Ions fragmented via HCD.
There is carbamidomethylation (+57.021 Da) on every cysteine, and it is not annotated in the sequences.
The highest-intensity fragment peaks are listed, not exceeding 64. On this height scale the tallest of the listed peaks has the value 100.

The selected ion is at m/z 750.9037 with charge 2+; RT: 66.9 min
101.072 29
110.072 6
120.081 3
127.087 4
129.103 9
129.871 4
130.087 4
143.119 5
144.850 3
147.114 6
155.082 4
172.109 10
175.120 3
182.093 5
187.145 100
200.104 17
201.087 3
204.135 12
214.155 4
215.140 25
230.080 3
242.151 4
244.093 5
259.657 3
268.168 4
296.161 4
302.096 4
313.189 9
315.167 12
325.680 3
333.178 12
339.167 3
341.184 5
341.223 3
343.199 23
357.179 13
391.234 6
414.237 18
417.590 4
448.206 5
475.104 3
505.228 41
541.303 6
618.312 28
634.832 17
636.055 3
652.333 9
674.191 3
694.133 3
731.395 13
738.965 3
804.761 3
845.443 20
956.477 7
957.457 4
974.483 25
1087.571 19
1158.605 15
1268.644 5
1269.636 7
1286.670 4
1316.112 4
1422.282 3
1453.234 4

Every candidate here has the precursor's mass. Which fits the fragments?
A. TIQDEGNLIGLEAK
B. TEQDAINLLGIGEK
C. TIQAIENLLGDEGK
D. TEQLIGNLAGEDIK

Pick C, TIQAIENLLGDEGK. Matched b and y ions by option: 5 for A, 2 for B, 15 for C and 1 for D.

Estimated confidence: 99%
Ions assigned: y1 (147.11); y2 (204.14); y3 (333.18); y4 (448.21); y5 (505.23); y6 (618.31); y7 (731.40); y8 (845.44); y9 (974.48); y10 (1087.57); y11 (1158.61); y12 (1286.67); b2 (215.14); b3 (343.20); b4 (414.24); y1-H2O (129.10); y1-NH3 (130.09); y3-H2O (315.17); y9-H2O (956.48); y9-NH3 (957.46); y12-H2O (1268.64); y12-NH3 (1269.64); y12-H2O++ (634.83); a2 (187.15); int QA-CO (172.11); int QA (200.10); int IQ-CO (214.16); int IQ (242.15); int EN (244.09); int IQA (313.19); int IEN-H2O (339.17); int NLL (341.22); int IEN (357.18); Q immonium (101.07)